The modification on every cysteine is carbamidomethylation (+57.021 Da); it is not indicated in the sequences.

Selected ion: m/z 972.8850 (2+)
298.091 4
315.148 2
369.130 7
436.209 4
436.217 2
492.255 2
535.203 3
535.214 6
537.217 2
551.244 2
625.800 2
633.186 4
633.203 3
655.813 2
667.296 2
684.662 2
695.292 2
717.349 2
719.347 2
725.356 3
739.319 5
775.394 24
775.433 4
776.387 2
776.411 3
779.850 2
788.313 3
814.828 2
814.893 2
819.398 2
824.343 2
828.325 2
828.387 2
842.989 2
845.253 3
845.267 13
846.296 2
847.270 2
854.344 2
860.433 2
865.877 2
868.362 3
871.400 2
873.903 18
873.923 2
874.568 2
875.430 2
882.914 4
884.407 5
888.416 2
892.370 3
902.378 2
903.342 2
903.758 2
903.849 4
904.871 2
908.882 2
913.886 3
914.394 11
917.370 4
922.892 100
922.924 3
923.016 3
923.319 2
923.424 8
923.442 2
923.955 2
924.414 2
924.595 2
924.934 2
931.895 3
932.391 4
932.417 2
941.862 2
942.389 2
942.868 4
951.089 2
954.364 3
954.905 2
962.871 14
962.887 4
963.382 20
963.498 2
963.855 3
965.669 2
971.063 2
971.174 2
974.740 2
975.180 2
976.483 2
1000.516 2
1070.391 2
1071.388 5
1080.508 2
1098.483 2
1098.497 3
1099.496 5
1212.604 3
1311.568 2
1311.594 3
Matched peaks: 436.22 -> y4 | 551.24 -> y5 +D | 537.22 -> y9^2 | 633.20 -> b4
Leading candidate: Y[+79.9663]NFQAPAT[+79.9663]NARDSSSR, uncertain, 60%; alternatively Y[+79.9663]NFQAPATNARDS[+79.9663]SSR, outside chance, 5%; alternatively Y[+79.9663]NFQAPATNARDSS[+79.9663]SR, outside chance, 5%; alternatively anything else, outside chance, 30%
Too few site-determining ions to place the modification firmly.
Precursor neutral mass: 1943.755 Da

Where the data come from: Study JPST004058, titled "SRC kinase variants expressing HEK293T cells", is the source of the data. The sample material stems from Homo sapiens. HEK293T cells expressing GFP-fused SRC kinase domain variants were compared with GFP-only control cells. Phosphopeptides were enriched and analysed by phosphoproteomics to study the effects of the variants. The protein sample was treated with trypsin for digestion.